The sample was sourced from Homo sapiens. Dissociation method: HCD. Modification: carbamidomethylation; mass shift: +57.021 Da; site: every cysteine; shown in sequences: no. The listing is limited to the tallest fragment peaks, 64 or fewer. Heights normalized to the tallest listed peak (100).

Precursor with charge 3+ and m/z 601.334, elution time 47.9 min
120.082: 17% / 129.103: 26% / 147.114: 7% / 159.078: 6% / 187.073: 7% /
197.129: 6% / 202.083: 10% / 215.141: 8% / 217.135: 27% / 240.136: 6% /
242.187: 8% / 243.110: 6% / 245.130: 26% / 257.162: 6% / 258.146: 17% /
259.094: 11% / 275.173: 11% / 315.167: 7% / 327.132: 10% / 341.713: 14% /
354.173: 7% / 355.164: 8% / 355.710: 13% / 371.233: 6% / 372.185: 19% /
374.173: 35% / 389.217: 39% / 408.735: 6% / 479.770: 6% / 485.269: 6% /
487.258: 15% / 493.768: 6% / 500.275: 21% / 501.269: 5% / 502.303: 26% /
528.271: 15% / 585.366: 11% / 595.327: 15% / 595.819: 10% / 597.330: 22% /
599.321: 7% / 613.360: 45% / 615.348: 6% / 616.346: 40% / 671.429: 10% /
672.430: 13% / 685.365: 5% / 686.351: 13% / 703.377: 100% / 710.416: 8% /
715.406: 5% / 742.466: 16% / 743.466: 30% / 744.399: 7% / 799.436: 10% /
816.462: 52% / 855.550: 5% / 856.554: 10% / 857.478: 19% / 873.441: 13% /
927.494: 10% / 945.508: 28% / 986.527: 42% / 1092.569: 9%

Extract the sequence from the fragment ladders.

The precursor is at m/z 601.334, its charge is 3+, and its neutral mass is 1800.980 Da.

y ions: C-terminus first, starting mass water plus a proton (19.018):
y1 147.114: +128.096 = K
y2 275.173: +128.059 = Q
y3 389.217: +114.044 = N
y4 502.303: +113.086 = L/I
y5 616.346: +114.043 = N
y6 703.377: +87.031 = S
y7 816.462: +113.085 = L/I
y8 945.508: +129.046 = E
y9 1092.569: +147.061 = F
From the final y ion to the whole peptide (MH+): 709.42 = a gap of unknown composition

b series, N-terminal residue first, counted from a proton (1.007):
b2 242.187: +241.180 = a gap that could be K + L/I
b3 371.233: +129.046 = E
b4 500.275: +129.042 = E
b5 613.360: +113.085 = L/I
b6 710.416: +97.056 = P
b7 857.478: +147.062 = F
b8 986.527: +129.049 = E

Reading, N- to C-terminus: <gap 241.180>EELPFELSNLNQK (unresolved stretches are given as masses). Mass does not tell L from I, so L stands for either.

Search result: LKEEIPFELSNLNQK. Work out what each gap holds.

LK accounts for the 241.180 gap (calc. 241.179).
Whole peptide: calculated 1800.962 Da, measured 1800.980.

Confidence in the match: 99%
Peak identities: [(120.082, "immonium F"), (129.103, "y1-18"), (147.114, "y1"), (202.083, "internal SN"), (217.135, "internal PF-28"), (242.187, "b2"), (243.110, "internal NQ"), (245.130, "internal PF"), (257.162, "y2-18"), (258.146, "y2-17"), (259.094, "internal EE"), (275.173, "y2"), (315.167, "internal LSN"), (355.710, "b6(2+)"), (371.233, "b3"), (374.173, "internal PFE"), (389.217, "y3"), (408.735, "y7(2+)"), (485.269, "y4-17"), (487.258, "internal EIPF"), (493.768, "b8(2+)"), (500.275, "b4"), (502.303, "y4"), (585.366, "a5"), (595.327, "precursor-18(3+)"), (599.321, "y5-17"), (613.360, "b5"), (616.346, "y5"), (685.365, "y6-18"), (686.351, "y6-17"), (703.377, "y6"), (710.416, "b6"), (799.436, "y7-17"), (816.462, "y7"), (857.478, "b7"), (927.494, "y8-18"), (945.508, "y8"), (986.527, "b8"), (1092.569, "y9")]